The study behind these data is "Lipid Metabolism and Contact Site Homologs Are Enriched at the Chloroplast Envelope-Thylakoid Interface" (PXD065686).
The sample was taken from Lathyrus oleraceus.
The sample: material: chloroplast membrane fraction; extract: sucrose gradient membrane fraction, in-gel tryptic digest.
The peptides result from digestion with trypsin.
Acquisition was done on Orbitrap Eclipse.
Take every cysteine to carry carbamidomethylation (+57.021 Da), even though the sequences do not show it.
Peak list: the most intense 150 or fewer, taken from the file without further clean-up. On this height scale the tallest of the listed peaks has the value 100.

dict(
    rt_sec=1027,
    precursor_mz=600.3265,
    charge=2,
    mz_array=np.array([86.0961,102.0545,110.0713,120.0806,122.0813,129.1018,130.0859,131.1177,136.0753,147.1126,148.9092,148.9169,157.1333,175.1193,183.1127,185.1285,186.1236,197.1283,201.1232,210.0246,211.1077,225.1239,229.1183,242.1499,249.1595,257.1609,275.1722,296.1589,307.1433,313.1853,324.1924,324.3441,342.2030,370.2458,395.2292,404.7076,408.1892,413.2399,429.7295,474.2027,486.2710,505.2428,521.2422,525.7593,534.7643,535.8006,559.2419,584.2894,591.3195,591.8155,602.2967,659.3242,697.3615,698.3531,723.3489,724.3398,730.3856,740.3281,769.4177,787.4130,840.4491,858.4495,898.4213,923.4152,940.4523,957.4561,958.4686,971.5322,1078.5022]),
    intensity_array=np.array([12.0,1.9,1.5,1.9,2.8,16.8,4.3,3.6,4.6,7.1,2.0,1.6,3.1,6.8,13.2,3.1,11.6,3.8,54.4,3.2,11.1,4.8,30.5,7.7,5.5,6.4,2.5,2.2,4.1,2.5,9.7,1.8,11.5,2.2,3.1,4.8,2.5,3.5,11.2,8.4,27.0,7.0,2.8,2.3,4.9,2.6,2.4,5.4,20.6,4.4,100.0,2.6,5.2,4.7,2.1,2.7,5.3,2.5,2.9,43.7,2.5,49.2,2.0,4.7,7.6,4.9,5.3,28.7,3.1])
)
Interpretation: EVLAGKPPTCK, high, 99%
Mass error: +0.4 ppm; Matched intensity: 79%; Bond coverage: 10 of 10; Source protein: aspartate-semialdehyde dehydrogenase (KIW84_070154, A0A9D4VFF3); Position in protein: 218-228; Taxon: Pisum sativum; Observed mass: 1198.638 Da; Order not fixed by the main ion series: none
Annotation: 86.0961 -> imm. L/I, 102.0545 -> a1, 129.1018 -> y1-H2O, 130.0859 -> y1-NH3, 147.1126 -> y1, 157.1333 -> internal LA-CO, 185.1285 -> internal LA, 186.1236 -> internal GK, 201.1232 -> a2, 211.1077 -> b2-H2O, 229.1183 -> b2, 242.1499 -> internal LAG, 257.1609 -> internal AGK, 296.1589 -> internal PPT, 307.1433 -> y2, 324.1924 -> b3-H2O, 342.2030 -> b3, 370.2458 -> internal LAGK, 395.2292 -> b4-H2O, 408.1892 -> y3, 413.2399 -> b4, 429.7295 -> y8++, 486.2710 -> y9++, 505.2428 -> y4, 535.8006 -> y10++, 584.2894 -> y5-H2O, 591.3195 -> precursor-H2O++, 591.8155 -> precursor-H2O++ isotope, 602.2967 -> y5, 730.3856 -> y6, 787.4130 -> y7, 858.4495 -> y8, 971.5322 -> y9